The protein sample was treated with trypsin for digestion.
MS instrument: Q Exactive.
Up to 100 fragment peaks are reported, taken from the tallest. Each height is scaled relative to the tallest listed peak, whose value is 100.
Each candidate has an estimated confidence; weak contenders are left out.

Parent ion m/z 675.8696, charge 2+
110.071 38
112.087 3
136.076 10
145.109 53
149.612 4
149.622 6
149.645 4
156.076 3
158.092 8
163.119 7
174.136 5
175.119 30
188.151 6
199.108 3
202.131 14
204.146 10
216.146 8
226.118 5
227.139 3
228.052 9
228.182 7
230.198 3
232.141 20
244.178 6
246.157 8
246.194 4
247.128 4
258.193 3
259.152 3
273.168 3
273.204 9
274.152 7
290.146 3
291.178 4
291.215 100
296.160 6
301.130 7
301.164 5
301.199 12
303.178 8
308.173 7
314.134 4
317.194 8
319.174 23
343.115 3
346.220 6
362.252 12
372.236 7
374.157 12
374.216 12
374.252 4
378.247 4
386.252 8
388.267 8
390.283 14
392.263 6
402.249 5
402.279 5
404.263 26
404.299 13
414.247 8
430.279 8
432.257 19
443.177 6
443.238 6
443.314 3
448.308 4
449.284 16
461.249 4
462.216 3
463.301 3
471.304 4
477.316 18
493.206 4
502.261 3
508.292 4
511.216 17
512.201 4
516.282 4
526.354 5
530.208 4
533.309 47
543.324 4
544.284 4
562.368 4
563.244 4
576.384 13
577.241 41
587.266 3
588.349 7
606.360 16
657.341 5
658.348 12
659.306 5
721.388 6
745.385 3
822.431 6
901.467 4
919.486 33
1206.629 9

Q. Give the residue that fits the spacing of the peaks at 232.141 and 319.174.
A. Difference 87.033, in line with serine (S) (residue mass 87.032).

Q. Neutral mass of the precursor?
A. It is 1349.725 Da, since (m/z − 1.00728) × 2 gives that value.

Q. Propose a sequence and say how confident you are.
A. (itraq4)-SSLPTDESVK(itraq4) (confidence 0.99)

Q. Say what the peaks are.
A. y1 at 291.22, y2 at 390.28, y3 at 477.32, y4 at 606.36, y5 at 721.39, y6 at 822.43, y7 at 919.49, b1 at 232.14, b2 at 319.17, b3 at 432.26, b6 at 745.39, y1-H2O at 273.20, y4-H2O at 588.35, y7-H2O at 901.47, b2-H2O at 301.16, b3-H2O at 414.25, a1 at 204.15, a2 at 291.18, a3 at 404.26, internal-PTD at 314.13, internal-PTDE at 443.18, internal-PTDES at 530.21, intact tag at 145.11

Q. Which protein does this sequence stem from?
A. Protein sel-1 homolog 1 (Sel1l, Q9Z2G6), residues 38 to 47.

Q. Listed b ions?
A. b1, b2, b3 and b6.

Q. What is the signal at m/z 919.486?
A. Peak at m/z 919.486, assigned y7: the last 7 residues (PTDESVK), charge 1+.